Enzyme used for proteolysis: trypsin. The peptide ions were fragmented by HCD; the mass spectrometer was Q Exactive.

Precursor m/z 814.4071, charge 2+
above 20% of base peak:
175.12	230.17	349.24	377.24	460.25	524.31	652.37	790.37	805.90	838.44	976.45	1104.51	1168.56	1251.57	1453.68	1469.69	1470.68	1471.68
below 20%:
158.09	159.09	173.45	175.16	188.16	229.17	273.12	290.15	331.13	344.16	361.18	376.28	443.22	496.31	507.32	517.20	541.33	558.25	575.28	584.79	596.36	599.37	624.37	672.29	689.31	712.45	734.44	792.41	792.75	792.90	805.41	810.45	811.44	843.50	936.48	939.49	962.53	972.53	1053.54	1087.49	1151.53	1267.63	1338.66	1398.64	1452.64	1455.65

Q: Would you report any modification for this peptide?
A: Yes (a TMT 6/10/11-plex tag on the N-terminus).

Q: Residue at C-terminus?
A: Residue: arginine (R).

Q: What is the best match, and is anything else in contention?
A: [TMT6plex]-FFQWTNDVADR [99%]

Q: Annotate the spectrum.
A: 175.12 y1+, 290.15 y2+, 361.18 y3+, 460.25 y4+, 575.28 y5+, 689.31 y6+, 790.37 y7+, 976.45 y8+, 1104.51 y9+, 1251.57 y10+, 377.24 b1+, 524.31 b2+, 652.37 b3+, 838.44 b4+, 939.49 b5+, 1053.54 b6+, 1168.56 b7+, 1267.63 b8+, 1338.66 b9+, 1453.68 b10+, 158.09 y1-NH3+, 273.12 y2-NH3+, 344.16 y3-NH3+, 443.22 y4-NH3+, 558.25 y5-NH3+, 672.29 y6-NH3+, 1087.49 y9-NH3+, 1151.53 b7-NH3+, 349.24 a1+, 496.31 a2+, 624.37 a3+, 810.45 a4+, 805.41 precursor-H2O++, 805.90 precursor-NH3++, 331.13 internal TND, 517.20 internal WTND, 159.09 imm. W, 230.17 tag ion

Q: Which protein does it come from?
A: Protein HIGH CHLOROPHYLL FLUORESCENCE PHENOTYPE 244, chloroplastic (HCF244, O65502), residues 322 to 332 (shared; other genes: 1).

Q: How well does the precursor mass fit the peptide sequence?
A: The mass error is +0.2 ppm, as the calculated m/z is 814.4069.

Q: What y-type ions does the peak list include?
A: y1, y2, y3, y4, y5, y6, y7, y8, y9 and y10.

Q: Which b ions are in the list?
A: b1, b2, b3, b4, b5, b6, b7, b8, b9 and b10.